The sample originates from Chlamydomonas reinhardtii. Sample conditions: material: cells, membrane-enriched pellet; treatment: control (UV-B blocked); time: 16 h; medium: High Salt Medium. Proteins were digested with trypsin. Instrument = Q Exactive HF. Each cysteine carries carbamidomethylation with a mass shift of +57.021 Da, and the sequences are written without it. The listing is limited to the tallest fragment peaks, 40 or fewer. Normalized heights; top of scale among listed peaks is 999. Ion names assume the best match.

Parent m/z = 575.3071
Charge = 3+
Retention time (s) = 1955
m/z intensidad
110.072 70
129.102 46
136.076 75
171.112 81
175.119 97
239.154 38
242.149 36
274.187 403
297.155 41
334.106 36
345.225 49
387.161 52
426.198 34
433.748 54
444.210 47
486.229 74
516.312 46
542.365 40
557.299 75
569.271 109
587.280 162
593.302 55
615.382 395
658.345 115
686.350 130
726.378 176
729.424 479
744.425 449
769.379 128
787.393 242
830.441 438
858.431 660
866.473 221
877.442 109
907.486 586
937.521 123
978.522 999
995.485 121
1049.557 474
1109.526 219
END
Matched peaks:
ion	m/z
y1 +R	175.119
y2 +V	274.187
y5 +LLD	615.382
y6 +N	729.424
y7++ +H	433.748
y8 +A	937.521
b3 +RDD	387.161
b4 +V	486.229
b5 +T	587.280
b6 +V	686.350
b7 +T	787.393
b8 +A	858.431
b9 +H	995.485
b10 +N	1109.526
b5-H2O	569.271
b7-H2O	769.379
a8	830.441
H immonium	110.072
Top hit: RDDVTVTAHNLLDVR (very high)
Monoisotopic mass: 1722.9013 Da; Taxon: Chlamydomonas reinhardtii; Measured neutral mass: 1722.899 Da; Order not fixed by the main ion series: R1-D3, L11-D13